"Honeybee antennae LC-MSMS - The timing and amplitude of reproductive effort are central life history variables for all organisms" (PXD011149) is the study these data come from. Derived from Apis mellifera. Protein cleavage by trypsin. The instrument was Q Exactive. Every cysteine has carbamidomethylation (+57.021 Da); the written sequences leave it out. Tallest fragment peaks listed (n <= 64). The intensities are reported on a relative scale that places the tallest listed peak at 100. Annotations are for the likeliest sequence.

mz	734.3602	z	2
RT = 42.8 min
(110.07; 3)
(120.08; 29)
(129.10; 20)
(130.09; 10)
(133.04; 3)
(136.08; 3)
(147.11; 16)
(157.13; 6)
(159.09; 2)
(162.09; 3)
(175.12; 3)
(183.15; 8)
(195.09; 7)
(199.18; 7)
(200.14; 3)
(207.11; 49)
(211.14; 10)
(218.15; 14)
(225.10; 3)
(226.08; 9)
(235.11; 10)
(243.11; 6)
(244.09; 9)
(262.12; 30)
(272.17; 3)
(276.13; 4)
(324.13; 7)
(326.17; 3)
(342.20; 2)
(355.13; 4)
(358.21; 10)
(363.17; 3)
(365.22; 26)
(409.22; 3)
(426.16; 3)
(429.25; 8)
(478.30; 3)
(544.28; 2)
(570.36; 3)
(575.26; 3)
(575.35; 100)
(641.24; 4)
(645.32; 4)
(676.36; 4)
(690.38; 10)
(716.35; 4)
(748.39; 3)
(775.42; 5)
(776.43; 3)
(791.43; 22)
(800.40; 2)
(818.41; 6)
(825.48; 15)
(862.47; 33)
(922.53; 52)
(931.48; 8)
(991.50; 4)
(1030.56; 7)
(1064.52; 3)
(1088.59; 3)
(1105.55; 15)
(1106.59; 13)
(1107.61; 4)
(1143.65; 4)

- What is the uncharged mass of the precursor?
  From (m/z − 1.00728) × 2 we get 1466.706 Da.

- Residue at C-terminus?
  The residue is lysine (K).

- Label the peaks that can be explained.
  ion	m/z
y1 +K	147.11
y2 +A	218.15
y3 +F	365.22
y4 +L	478.30
y5 +P	575.35
y6 +D	690.38
y7 +T	791.43
y8 +A	862.47
y9 +E	991.50
y10 +N	1105.55
b2 +SF	235.11
b3 +Q	363.17
y1-H2O	129.10
y1-NH3	130.09
y2-H2O	200.14
y10-H2O 2+	544.28
a2	207.11
int. PL-CO	183.15
int. PL	211.14
int. NE-H2O	226.08
int. QN	243.11
int. NE	244.09
int. FQ	276.13
int. DPL	326.17
int. PLF	358.21
int. PLFA	429.25
imm(F)	120.08

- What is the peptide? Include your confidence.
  {"SFQNEATDPLFAK": "99%"}

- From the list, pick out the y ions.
  y1, y2, y3, y4, y5, y6, y7, y8, y9 and y10.

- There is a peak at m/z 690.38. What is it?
  m/z 690.38, ion y6, the last 6 residues (DPLFAK), charge 1+.

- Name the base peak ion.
  The ion y5 accounts for m/z 575.35: the last 5 residues (PLFAK), charge 1+.

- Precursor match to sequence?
  The calculated m/z equals 734.3594; accordingly, the error equals +1.1 ppm.